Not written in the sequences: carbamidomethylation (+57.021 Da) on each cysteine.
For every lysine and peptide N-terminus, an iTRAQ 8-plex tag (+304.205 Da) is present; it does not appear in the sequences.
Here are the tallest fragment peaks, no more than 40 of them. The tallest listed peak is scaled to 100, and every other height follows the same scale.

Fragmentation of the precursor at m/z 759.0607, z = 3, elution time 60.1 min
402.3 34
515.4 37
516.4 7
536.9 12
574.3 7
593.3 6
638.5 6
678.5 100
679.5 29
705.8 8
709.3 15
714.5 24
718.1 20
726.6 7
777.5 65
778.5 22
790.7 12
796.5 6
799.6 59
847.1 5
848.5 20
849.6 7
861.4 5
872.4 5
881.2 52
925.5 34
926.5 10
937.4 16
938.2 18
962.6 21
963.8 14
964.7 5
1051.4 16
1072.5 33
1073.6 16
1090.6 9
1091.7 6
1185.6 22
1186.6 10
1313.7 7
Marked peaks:
- 402.3: y3
- 515.4: y4
- 678.5: y5
- 777.5: y6
- 848.5: y7
- 962.6: y8
- 1090.6: y9
- 638.5: b3
- 709.3: b4
- 796.5: b5
- 925.5: b6
- 1072.5: b7
- 1185.6: b8
- 1313.7: b9
- 714.5: b10(2+)
- 799.6: b12(2+)
- 881.2: b13(2+)
- 937.4: b14(2+)
- 1051.4: b16(2+)
- 536.9: b7(2+) or y9-H2O(2+)
- 516.4: y4 iso1
- 679.5: y5 iso1
- 778.5: y6 iso1
- 849.6: y7 iso1
- 926.5: b6 iso1
- 963.8: y8 iso1
- 1073.6: b7 iso1
- 1091.7: y9 iso1
- 1186.6: b8 iso1
Likeliest peptide: GM(ox)EASEFLQNAVYINLR
Estimated confidence: 0.99
Modifications: oxidation on M2 | Calculated mass: 2274.1621 Da | Error: -0.8 ppm | Bond coverage: 13 of 16 | Protein: Trafficking protein particle complex subunit 9 (Trappc9, E9PU02) | Measured neutral mass: 2274.160 Da | Residues the ladder does not order: G1-E3, N15-L16

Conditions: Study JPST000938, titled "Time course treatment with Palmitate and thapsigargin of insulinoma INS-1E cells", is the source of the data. This sample is of Rattus rattus origin. Sample conditions: material: INS-1E insulinoma cells; strain: INS-1E. Proteins were cut into peptides with trypsin. Acquired on LTQ Orbitrap Velos with CID. Fragments were measured at unit resolution, so match them within 0.5 m/z.